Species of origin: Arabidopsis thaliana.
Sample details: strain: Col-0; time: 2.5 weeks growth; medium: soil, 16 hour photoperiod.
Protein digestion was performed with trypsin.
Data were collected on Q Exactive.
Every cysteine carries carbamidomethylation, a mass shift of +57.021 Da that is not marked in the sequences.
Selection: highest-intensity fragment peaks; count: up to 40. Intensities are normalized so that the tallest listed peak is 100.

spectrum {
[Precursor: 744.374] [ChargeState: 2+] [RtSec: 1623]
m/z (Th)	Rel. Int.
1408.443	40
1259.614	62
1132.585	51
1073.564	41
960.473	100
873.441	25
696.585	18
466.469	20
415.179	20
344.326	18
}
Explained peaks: 415.179 = b4; 873.441 = y8; 960.473 = y9; 1073.564 = y10; 1259.614 = y12
First choice: VEGELSQTSGEVPR (confidence 90%)
PTMs: none; Theoretical neutral mass: 1486.7264 Da; Share of listed intensity explained: 63%; Bond coverage: 4 of 13; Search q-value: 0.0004; Residues whose order the peaks leave open: V1-E2, G3-E4, Q7-R14